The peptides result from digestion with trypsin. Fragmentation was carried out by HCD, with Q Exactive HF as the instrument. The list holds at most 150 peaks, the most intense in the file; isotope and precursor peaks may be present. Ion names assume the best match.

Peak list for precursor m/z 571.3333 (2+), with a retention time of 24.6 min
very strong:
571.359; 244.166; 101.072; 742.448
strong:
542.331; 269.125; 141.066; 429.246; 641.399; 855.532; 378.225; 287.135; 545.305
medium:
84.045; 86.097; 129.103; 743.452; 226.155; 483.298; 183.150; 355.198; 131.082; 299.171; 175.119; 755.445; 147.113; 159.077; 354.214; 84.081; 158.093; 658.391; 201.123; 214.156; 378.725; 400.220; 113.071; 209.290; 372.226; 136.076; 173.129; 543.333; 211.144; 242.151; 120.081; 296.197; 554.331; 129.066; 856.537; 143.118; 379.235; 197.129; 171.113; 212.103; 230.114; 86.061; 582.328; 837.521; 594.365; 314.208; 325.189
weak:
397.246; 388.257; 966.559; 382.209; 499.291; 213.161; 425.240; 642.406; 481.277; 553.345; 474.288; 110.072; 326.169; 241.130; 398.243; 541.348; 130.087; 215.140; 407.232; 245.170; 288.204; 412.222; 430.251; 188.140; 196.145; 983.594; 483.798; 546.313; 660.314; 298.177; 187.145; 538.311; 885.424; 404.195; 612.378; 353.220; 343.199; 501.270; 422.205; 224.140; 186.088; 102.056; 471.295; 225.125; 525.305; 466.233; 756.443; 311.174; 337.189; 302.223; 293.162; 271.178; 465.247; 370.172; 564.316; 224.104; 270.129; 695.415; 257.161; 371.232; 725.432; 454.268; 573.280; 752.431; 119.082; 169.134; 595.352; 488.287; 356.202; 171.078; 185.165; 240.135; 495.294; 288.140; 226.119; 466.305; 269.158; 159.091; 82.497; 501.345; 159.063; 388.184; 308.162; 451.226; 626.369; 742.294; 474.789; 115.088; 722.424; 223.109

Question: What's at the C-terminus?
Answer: K (lysine).

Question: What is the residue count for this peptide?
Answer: Peptide length = 11 residues.

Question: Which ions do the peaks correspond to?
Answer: 147.113 y1 +K, 244.166 y2 +P, 372.226 y3 +Q, 429.246 y4 +G, 542.331 y5 +L, 641.399 y6 +V, 742.448 y7 +T, 855.532 y8 +L, 983.594 y9 +Q, 159.077 b2 +GT, 287.135 b3 +Q, 400.220 b4 +L, 501.270 b5 +T, 129.103 y1-H2O, 130.087 y1-NH3, 226.155 y2-H2O, 354.214 y3-H2O, 355.198 y3-NH3, 412.222 y4-NH3, 525.305 y5-NH3, 837.521 y8-H2O, 966.559 y9-NH3, 483.298 y9-H2O²⁺, 141.066 b2-H2O, 269.125 b3-H2O, 382.209 b4-H2O, 582.328 b6-H2O, 695.415 b7-H2O, 752.431 b8-H2O, 131.082 a2, 143.118 internal-LG-CO, 158.093 internal-GQ-CO, 171.113 internal-LG, 173.129 internal-TV-CO, 185.165 internal-VL-CO, 186.088 internal-GQ, 187.145 internal-LT-CO, 197.129 internal-LT-H2O, 201.123 internal-TV, 212.103 internal-TQ-H2O, 213.161 internal-VL, 214.156 internal-QL-CO, 215.140 internal-LT, 226.119 internal-QP, 230.114 internal-TQ, 242.151 internal-QL, 296.197 internal-LTV-H2O, 299.171 internal-LGQ, 314.208 internal-LTV, 325.189 internal-TQL-H2O, 343.199 internal-TQL, 371.232 internal-TVLG, 398.243 internal-VLGQ, 84.045 imm(Q-NH3), 84.081 imm(K-NH3), 86.097 imm(L/I), 101.072 imm(Q), 245.170 y2 13C, 270.129 b3-H2O 13C, 288.140 b3 13C, 356.202 y3-NH3 13C, 430.251 y4 13C, 483.798 y9-H2O²⁺ 13C, 543.333 y5 13C, 642.406 y6 13C, 743.452 y7 13C, 856.537 y8 13C

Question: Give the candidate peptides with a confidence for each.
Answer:
#1 GTQLTVLGQPK, high, 99%

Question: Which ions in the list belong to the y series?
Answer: y1, y2, y3, y4, y5, y6, y7, y8 and y9.

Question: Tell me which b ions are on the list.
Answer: b2, b3, b4 and b5.

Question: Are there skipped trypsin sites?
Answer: Count: 0.